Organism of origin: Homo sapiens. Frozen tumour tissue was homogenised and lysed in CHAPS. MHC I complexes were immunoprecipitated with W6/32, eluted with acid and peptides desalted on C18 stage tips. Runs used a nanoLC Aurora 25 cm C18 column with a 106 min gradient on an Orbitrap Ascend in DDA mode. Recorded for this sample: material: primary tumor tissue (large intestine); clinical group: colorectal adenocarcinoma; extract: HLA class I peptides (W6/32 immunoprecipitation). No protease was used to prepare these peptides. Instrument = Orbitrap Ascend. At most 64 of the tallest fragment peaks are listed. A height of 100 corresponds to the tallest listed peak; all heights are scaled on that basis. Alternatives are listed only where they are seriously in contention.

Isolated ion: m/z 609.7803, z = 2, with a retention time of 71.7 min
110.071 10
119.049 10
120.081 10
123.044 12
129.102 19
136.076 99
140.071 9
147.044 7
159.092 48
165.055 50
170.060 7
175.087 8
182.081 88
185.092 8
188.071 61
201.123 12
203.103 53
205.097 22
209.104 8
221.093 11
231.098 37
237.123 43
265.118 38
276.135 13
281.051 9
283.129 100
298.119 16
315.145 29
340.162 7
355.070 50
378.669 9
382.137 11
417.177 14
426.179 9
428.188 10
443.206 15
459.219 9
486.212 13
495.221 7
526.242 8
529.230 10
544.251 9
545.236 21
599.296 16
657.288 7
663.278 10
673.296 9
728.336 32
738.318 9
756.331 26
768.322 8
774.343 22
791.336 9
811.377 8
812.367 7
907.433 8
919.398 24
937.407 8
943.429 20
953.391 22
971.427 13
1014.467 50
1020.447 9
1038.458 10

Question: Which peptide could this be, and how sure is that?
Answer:
1. HAYNLETNAW (prob. 0.99)

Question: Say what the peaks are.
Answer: 205.097 = y1; 276.135 = y2; 209.104 = b2; 486.212 = b4; 599.296 = b5; 728.336 = b6; 943.429 = b8; 1014.467 = b9; 811.377 = b7-H2O; 110.071 = immonium H; 136.076 = immonium Y; 159.092 = immonium W
Another precursor seems to contribute: TEWQQTYTY (2+, m/z 610.27): 182.081 = y1; 231.098 = b2; 283.129 = y2; 417.177 = b3; 545.236 = b4; 673.296 = b5; 774.343 = b6; 937.407 = b7; 1038.458 = b8